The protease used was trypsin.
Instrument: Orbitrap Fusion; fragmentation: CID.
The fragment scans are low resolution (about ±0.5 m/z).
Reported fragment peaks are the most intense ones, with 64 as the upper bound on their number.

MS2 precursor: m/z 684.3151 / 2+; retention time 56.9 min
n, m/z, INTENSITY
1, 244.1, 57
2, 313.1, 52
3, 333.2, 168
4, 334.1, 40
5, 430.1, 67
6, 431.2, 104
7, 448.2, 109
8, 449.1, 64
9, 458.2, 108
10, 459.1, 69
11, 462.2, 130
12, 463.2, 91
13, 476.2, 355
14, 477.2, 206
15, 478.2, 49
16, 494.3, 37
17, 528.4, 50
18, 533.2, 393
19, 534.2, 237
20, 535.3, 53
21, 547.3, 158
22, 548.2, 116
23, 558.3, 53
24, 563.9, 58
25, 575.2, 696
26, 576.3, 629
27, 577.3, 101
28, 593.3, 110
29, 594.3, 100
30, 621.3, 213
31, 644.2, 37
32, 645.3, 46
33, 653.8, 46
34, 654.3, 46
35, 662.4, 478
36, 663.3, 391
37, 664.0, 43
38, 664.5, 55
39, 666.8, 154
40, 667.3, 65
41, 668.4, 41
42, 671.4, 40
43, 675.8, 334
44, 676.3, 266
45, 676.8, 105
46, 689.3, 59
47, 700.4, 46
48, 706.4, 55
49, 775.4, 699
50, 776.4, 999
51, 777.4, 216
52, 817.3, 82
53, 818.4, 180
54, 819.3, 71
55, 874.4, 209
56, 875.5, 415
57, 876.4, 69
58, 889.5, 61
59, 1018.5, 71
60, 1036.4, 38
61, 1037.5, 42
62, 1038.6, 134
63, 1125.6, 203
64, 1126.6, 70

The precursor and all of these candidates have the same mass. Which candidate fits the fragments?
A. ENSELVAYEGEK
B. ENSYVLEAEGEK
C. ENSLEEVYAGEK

Choice B, ENSYVLEAEGEK.

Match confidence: 99%
Labelled peaks: 775.4: y7, 575.2: b5-H2O, 662.4: y6, 533.2: y5, 476.2: b4-H2O, 874.4: y8, 818.4: b7-NH3, 333.2: y3, 462.2: y4, 593.3: b5, 819.3: b7-NH3 M+1, 1018.5: b9-NH3, 889.5: b8-NH3, 689.3: b6-NH3, 244.1: b2, 706.4: b6, 313.1: b3-H2O, 645.3: y6-NH3, 1037.5: y9, 494.3: b4